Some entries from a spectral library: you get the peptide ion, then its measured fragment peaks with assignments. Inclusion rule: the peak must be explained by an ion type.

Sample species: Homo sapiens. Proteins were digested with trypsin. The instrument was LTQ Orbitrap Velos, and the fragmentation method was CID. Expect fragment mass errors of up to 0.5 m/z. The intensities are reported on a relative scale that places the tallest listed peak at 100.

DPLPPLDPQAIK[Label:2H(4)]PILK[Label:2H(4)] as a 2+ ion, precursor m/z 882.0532
719.59 ... 100.0 [y6 or y13^2];
1015.52 ... 24.2 [y9];
423.16 ... 17.4 [b4];
824.70 ... 8.1 [y15^2];
1437.77 ... 6.0 [y13];
1438.86 ... 5.8 [y13 13C];
748.33 ... 5.4 [b7];
1340.71 ... 4.6 [y12];
474.27 ... 4.3 [y4];
775.98 ... 4.3 [y14^2];
424.14 ... 4.2 [b4 13C];
998.57 ... 3.3 [y9-NH3];
749.39 ... 3.1 [b7 13C];
1341.69 ... 3.1 [y12 13C];
606.47 ... 2.7 [y5]
Estimated probability: 99%

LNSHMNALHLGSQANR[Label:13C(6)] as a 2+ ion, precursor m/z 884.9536
751.38 ... 100.0 [y7];
638.35 ... 75.0 [y6];
1186.56 ... 55.4 [y11];
1001.49 ... 53.3 [y9];
1072.49 ... 51.2 [y10];
1317.70 ... 34.3 [y12];
752.40 ... 27.9 [y7 13C];
1018.40 ... 25.1 [b9];
1002.61 ... 24.5 [y9 13C];
1187.63 ... 22.0 [y11 13C];
771.48 ... 21.9 [y14^2];
1131.54 ... 21.5 [b10];
888.46 ... 19.4 [y8];
768.37 ... 17.0 [b7];
1073.62 ... 16.3 [y10 13C];
990.44 ... 16.1 [a9];
639.34 ... 14.6 [y6 13C];
733.37 ... 14.6 [y7-H2O];
1019.52 ... 14.2 [b9 13C];
1318.72 ... 13.0 [y12 13C];
727.79 ... 11.3 [y13^2]
Estimated probability: 99%

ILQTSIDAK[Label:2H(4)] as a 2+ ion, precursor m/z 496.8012
766.42 ... 100.0 [y7];
638.33 ... 78.4 [y6];
767.41 ... 52.3 [y7 13C];
199.16 ... 36.9 [a2];
227.21 ... 34.2 [b2];
749.39 ... 32.1 [y7-NH3];
537.26 ... 25.0 [y5];
748.42 ... 22.1 [y7-H2O];
639.32 ... 18.9 [y6 13C];
384.00 ... 18.6 [y7^2];
222.21 ... 15.0 [y2];
355.27 ... 14.7 [b3];
879.51 ... 12.2 [y8];
337.33 ... 11.3 [b3-H2O or y3];
431.40 ... 10.4 [y8-H2O^2];
456.34 ... 9.0 [b4];
440.17 ... 8.9 [y8^2];
880.56 ... 8.8 [y8 13C];
538.34 ... 8.6 [y5 13C];
750.34 ... 8.5 [y7-NH3 13C]
Estimated probability: 99%

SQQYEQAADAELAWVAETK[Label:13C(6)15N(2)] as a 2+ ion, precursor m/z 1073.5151
1311.67 ... 100.0 [y12];
1240.62 ... 96.4 [y11];
741.39 ... 82.7 [y6];
1312.65 ... 79.9 [y12 13C];
1125.57 ... 72.9 [y10];
1241.61 ... 67.9 [y11 13C];
1382.69 ... 67.3 [y13];
925.51 ... 62.5 [y8];
1383.68 ... 62.4 [y13 13C];
812.48 ... 60.5 [y7];
555.26 ... 41.1 [y5];
456.22 ... 37.4 [y4];
1126.58 ... 33.6 [y10 13C];
926.49 ... 30.9 [y8 13C];
1510.73 ... 30.8 [y14];
742.39 ... 28.3 [y6 13C];
1405.55 ... 24.0 [b13];
813.45 ... 23.9 [y7 13C];
957.11 ... 23.8 [y17-H2O^2];
1511.72 ... 23.5 [y14 13C];
1802.83 ... 22.5 [y16];
1021.46 ... 20.9 [b9];
1803.81 ... 19.6 [y16 13C];
1639.82 ... 17.2 [y15];
1591.68 ... 15.8 [b14];
1493.71 ... 15.4 [y14-NH3];
1690.70 ... 14.9 [b15];
1388.60 ... 14.4 [b13-NH3];
835.49 ... 14.2 [b7];
1221.46 ... 14.0 [b11]
Estimated probability: 99%